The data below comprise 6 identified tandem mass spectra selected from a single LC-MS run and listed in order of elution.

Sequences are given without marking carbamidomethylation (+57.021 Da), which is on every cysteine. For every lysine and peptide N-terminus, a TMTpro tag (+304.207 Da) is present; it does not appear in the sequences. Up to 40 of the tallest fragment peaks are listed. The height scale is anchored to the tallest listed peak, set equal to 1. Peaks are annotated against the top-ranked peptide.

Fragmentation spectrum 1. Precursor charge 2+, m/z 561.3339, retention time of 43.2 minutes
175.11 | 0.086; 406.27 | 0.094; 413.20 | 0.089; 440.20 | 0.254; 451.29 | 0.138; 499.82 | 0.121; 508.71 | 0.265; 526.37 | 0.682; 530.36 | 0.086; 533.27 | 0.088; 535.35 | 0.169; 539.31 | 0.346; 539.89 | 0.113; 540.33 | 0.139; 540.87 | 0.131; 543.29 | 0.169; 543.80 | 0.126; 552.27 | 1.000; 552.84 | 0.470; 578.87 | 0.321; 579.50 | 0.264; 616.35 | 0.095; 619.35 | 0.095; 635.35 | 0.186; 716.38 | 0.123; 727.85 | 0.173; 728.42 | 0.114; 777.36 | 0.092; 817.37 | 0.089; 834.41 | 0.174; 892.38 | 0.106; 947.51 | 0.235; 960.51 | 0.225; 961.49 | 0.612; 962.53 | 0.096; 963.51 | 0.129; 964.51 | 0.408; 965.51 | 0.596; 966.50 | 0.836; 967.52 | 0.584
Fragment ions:
* 175.11 = y1+
* 716.38 = y7+
* 406.27 = b1+
* 619.35 = b3+
* 777.36 = b5+
* 834.41 = b6+
* 947.51 = b7+
* 817.37 = b6-NH3+
* 552.27 = prec-H2O++
Best match: TVNGTGLR
Conf.: 0.99
Formula: C41[13C]7H85N13[15N]2O15
Precursor mass error: +0.7 ppm
Protein match: Xylose isomerase-like TIM barrel domain-containing protein (KY5_6938, A0A291QKC0)
Order not fixed by the main ion series: V2-N3, G4-T5

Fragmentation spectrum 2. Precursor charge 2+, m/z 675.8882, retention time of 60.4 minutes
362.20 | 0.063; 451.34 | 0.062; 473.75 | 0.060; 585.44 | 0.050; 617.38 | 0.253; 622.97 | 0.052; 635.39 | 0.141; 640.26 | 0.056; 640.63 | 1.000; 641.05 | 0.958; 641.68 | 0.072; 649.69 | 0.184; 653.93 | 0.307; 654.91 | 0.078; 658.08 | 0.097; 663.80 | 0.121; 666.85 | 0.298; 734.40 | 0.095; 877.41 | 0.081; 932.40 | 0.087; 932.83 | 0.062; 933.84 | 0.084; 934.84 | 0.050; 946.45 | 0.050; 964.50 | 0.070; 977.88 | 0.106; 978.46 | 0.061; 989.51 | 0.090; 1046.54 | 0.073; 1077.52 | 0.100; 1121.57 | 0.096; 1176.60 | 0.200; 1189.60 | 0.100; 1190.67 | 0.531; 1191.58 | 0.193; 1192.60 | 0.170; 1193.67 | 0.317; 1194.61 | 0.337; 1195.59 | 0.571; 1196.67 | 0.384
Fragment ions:
* 734.40 = y6+
* 932.40 = y8+
* 989.51 = y9+
* 362.20 = b1+
* 617.38 = b4+
* 877.41 = b6+
* 964.50 = b7+
* 1077.52 = b8+
* 1176.60 = b9+
* 946.45 = b7-H2O+
* 666.85 = prec-H2O++
Best match: GGPTPYSIVR
Conf.: 0.90
Formula: C55[13C]7H100N14[15N]2O17
Precursor mass error: -0.7 ppm
Protein match: Putative secreted protein (KY5_0672, A0A291Q1S5)
Order not fixed by the main ion series: P3-T4, P5-Y6

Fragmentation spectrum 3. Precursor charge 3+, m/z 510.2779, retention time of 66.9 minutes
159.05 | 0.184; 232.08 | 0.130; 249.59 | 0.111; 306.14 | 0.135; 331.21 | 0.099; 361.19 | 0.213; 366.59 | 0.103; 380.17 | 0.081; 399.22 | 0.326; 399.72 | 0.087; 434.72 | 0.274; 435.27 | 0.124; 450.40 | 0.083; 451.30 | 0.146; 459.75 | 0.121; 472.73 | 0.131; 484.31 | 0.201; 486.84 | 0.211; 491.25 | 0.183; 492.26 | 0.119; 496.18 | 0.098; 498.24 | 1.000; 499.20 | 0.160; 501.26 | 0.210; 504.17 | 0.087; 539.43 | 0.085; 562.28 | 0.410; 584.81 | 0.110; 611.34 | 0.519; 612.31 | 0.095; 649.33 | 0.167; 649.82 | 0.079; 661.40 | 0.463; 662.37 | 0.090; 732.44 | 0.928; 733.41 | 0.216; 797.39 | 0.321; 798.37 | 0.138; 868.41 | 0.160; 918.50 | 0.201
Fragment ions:
* 232.08 = y2+
* 361.19 = y3+
* 498.24 = y4+
* 249.59 = y4++
* 611.34 = y5+
* 306.14 = y5++
* 797.39 = y6+
* 399.22 = y6++
* 868.41 = y7+
* 434.72 = y7++
* 484.31 = y8++
* 491.25 = b2+
* 562.28 = b3+
* 661.40 = b4+
* 732.44 = b5+
* 366.59 = b5++
* 918.50 = b6+
* 459.75 = b6++
* 584.81 = b8++
* 649.33 = b9++
* 159.05 = W immonium
* 499.20 = y4+ iso1
* 612.31 = y5+ iso1
* 662.37 = b4+ iso1
* 733.41 = b5+ iso1
* 798.37 = y6+ iso1
Best match: ADAVAWLHEGR
Conf.: 0.99
Formula: C62[13C]7H106N18[15N]2O19
Precursor mass error: +0.0 ppm
Protein match: ABC transporter ATP-binding protein (KY5_2387c, A0A291Q7C7)
Order not fixed by the main ion series: A1-D2, G10-R11

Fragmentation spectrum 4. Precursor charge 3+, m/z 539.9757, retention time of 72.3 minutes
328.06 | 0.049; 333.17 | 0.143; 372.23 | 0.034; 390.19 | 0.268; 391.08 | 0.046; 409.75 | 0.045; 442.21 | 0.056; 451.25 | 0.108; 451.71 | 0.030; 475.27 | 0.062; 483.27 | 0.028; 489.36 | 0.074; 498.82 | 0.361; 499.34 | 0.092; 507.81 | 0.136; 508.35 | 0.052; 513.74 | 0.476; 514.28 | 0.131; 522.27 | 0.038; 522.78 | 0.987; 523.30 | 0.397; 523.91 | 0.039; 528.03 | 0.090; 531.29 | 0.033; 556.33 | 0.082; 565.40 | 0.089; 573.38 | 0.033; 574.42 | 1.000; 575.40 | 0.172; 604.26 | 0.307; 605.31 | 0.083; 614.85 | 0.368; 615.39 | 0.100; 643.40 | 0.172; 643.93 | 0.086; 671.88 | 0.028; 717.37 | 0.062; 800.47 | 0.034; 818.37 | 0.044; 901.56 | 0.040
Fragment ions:
* 333.17 = y3+
* 390.19 = y4+
* 489.36 = y5+
* 604.26 = y6+
* 717.37 = y7+
* 818.37 = y8+
* 409.75 = y8++
* 522.78 = y10++
* 475.27 = b2+
* 574.42 = b3+
* 800.47 = b5+
* 901.56 = b6+
* 451.25 = b6++
* 507.81 = b7++
* 565.40 = b8++
* 614.85 = b9++
* 671.88 = b11++
* 372.23 = y4-H2O+
* 513.74 = y10-H2O++
* 442.21 = b6-H2O++
* 498.82 = b7-H2O++
* 556.33 = b3-H2O+ or b8-H2O++
* 643.40 = b10++ or a4+
* 391.08 = y4+ iso1
* 575.40 = b3+ iso1
* 605.31 = y6+ iso1
Best match: GLVPETIDVGGTR
Conf.: 0.99
Formula: C64[13C]7H121N17[15N]2O23
Precursor mass error: -0.3 ppm
Protein match: cAMP-binding proteins-catabolite gene activator and regulatory subunit of cAMP-dependent protein kinase (KY5_5379, A0A291QFU9)
Order not fixed by the main ion series: G1-L2, P4-E5, T12-R13

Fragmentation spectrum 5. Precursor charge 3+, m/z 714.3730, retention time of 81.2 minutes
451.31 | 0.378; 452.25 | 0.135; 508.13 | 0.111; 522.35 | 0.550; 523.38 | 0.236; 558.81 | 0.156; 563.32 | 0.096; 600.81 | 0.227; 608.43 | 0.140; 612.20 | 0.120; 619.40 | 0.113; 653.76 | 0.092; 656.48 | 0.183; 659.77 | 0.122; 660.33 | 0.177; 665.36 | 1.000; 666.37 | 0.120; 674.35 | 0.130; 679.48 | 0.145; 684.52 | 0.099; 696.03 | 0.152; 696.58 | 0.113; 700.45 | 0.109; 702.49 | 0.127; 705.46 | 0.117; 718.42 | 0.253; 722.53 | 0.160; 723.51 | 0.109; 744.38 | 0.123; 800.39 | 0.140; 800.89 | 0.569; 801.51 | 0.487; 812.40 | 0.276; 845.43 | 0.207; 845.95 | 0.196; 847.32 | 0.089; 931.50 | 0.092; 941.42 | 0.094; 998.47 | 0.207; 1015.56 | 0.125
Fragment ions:
* 665.36 = y5+
* 812.40 = y6+
* 941.42 = y7+
* 998.47 = y8+
* 718.42 = b5+
* 1015.56 = b8+
* 600.81 = b10++
* 700.45 = b5-H2O+
* 656.48 = b11-H2O++
* 666.37 = y5+ iso1
Best match: VVGGTPAEQGEFPFM(+15.99)VR
Conf.: 0.90
Formula: C90[13C]7H150N22[15N]2O28S
Precursor mass error: +1.1 ppm
Protein match: Trypsin-like protease (KY5_1984c, A0A291Q5W9)
Order not fixed by the main ion series: V1-T5, P6-E8, P13-R17

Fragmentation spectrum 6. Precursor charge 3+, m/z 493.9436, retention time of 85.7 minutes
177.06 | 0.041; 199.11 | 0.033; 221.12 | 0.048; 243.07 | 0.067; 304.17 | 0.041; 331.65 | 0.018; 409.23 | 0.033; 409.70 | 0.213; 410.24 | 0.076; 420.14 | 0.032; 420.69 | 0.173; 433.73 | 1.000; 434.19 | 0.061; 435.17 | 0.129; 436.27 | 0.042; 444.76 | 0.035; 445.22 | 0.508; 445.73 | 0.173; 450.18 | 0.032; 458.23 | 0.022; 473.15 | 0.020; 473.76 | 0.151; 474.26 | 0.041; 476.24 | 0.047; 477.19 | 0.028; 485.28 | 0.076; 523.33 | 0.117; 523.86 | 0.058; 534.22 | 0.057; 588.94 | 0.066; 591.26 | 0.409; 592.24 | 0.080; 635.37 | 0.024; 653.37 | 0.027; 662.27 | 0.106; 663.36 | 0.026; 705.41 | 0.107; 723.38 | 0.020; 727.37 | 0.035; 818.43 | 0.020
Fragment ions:
* 304.17 = y2+
* 435.17 = y3+
* 534.22 = y4+
* 591.26 = y5+
* 662.27 = y6+
* 705.41 = b4+
* 818.43 = b5+
* 409.70 = b5++
* 445.22 = b6++
* 473.76 = b7++
* 523.33 = b8++
* 588.94 = b9++
* 653.37 = b10++
* 592.24 = y5+ iso1
* 663.36 = y6+ iso1
Best match: TLADLAGVMER
Conf.: 0.99
Formula: C57[13C]7H111N15[15N]2O20S
Precursor mass error: +0.1 ppm
Protein match: Phosphoglucosamine mutase (glmM, A0A291QEC1)
Order not fixed by the main ion series: T1-D4

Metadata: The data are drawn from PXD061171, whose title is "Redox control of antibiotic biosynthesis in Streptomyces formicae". Organism(s): Streptomyces formicae. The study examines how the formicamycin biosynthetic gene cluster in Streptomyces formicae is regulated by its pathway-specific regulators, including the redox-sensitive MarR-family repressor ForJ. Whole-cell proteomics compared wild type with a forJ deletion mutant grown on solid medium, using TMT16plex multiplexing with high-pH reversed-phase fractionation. Conditions of this sample: material: whole-cell biomass; medium: SFM agar; time: 5 days growth. The peptides come from proteins digested with trypsin. The measurements used Orbitrap Eclipse as the mass spectrometer and CID for fragmentation. Expect fragment mass errors of up to 0.5 m/z.